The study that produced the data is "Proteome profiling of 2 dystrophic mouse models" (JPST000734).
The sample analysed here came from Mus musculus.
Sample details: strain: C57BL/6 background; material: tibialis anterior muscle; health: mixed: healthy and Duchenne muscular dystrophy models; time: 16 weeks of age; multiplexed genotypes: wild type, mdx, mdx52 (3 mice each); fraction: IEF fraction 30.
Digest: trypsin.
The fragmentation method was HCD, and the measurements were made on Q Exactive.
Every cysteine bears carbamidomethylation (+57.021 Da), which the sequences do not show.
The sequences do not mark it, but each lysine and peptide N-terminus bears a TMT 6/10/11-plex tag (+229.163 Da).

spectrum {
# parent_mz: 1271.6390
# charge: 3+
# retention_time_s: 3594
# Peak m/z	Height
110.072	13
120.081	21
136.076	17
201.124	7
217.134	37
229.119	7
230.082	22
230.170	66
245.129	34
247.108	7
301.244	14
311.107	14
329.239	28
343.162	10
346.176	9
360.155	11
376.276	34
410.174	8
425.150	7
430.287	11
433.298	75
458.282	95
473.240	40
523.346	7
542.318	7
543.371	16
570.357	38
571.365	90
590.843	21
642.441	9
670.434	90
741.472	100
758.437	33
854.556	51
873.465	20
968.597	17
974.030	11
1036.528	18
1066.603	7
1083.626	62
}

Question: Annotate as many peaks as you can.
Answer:
376.276 y1+ +K
433.298 y2+ +G
570.357 y3+ +H
758.437 y5+ +ST
873.465 y6+ +D
1036.528 y7+ +Y
329.239 b1+ +V
458.282 b2+ +E
571.365 b3+ +I
670.434 b4+ +V
741.472 b5+ +A
854.556 b6+ +I
968.597 b7+ +N
1083.626 b8+ +D
1066.603 b8-NH3+
301.244 a1+
430.287 a2+
543.371 a3+
642.441 a4+
201.124 internal ID-CO
217.134 internal PF-CO
229.119 internal ID
245.129 internal PF
311.107 internal YM[+15.9949]
343.162 internal IND
360.155 internal DPF
410.174 internal YM[+15.9949]V
425.150 internal NYM[+15.9949]
473.240 internal DPFI
110.072 imm H
120.081 imm F
136.076 imm Y
230.170 cleaved tag

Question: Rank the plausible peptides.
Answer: VEIVAINDPFIDLNYM[+15.9949]VYM[+15.9949]FQYDSTHGK (prob. 99%)